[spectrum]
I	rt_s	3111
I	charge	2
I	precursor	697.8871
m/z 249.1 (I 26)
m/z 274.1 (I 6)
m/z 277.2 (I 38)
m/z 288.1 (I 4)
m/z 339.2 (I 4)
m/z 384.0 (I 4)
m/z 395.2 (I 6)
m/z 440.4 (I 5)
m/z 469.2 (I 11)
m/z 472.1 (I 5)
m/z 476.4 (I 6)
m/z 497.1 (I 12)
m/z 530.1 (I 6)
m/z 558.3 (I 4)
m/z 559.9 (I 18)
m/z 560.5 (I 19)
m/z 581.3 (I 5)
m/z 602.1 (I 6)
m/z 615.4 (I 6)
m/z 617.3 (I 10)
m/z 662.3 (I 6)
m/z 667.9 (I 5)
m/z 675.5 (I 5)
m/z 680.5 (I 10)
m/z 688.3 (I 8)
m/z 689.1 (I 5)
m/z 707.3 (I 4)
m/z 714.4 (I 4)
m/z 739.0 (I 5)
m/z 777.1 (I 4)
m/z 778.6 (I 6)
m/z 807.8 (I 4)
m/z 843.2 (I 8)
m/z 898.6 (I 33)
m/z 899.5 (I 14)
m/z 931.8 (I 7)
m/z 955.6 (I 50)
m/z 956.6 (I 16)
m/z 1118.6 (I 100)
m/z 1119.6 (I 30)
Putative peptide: YIYGPIASTIYK[Label:13C(6)], 99%
Error: +0.5 ppm; Share of listed intensity explained: 74%; Backbone bonds with an ion: 6 of 11; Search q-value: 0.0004; Protein match: Mast cell carboxypeptidase A (Cpa3, P15089); Order not fixed by the main ion series: Y1-I2, P5-I6, T9-K12
Identified fragments: 249.1: a2+ | 277.2: b2+ | 440.4: b3+ | 469.2: a4+ | 497.1: b4+ | 530.1: y4+ | 559.9: y10++ | 617.3: y5+ | 688.3: y6+ | 707.3: b6+ | 778.6: b7+ | 898.6: y8+ | 899.5: y8+ isotope | 955.6: y9+ | 956.6: y9+ isotope | 1118.6: y10+ | 1119.6: y10+ isotope

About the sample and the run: Material from Mus musculus was analysed. Conditions of this sample: treatment: pulsed SILAC heavy lysine diet. Proteolysis: trypsin. The peptide ions were fragmented by CID. Expect fragment mass errors of up to 0.5 m/z.